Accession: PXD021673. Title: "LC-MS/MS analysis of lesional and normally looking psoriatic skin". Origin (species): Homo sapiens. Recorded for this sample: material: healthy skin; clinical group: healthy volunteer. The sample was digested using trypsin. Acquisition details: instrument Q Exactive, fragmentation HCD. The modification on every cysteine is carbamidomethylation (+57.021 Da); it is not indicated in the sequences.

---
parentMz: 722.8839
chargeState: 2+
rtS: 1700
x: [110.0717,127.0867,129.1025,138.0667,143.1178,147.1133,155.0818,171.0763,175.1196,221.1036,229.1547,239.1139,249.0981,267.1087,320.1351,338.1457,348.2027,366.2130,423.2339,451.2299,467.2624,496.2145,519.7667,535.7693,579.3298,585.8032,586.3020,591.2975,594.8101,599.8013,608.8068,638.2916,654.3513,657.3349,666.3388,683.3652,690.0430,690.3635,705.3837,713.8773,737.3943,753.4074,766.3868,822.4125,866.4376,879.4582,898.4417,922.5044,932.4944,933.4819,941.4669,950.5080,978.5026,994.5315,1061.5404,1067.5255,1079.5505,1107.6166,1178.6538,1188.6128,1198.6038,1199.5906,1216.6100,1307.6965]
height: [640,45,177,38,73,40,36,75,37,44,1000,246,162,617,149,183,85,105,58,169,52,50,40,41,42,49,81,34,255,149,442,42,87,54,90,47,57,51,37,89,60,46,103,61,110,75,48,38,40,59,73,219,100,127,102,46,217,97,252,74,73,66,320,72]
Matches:
1. HEALKENGVTHPI [99%]
Mods: none
Error: +4.3 ppm
Bonds covered: 11 of 12
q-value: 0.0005
Organism: Homo sapiens
Termini: one end was not made by the enzyme
Order taken from the database: G8-V9
Annotation:
229.1547	y2
110.0717	imm. H
267.1087	b2
608.8068	b11(2+)
1216.6100	b11
1178.6538	y11
239.1139	a2
950.5080	a9
1079.5505	b10
338.1457	b3
451.2299	b4
249.0981	b2-H2O
320.1351	b3-H2O
599.8013	b11-H2O(2+)
994.5315	y9
866.4376	y8
366.2130	y3
1061.5404	b10-H2O
978.5026	b9
1107.6166	y10
713.8773	precursor-H2O(2+)
654.3513	y12(2+)
348.2027	y3-H2O
1188.6128	a11
1198.6038	b11-H2O
1307.6965	y12
1199.5906	b11-NH3
822.4125	b7
737.3943	y7
423.2339	a4
657.3349	b12(2+)
467.2624	y4
690.3635	b6-H2O
579.3298	b5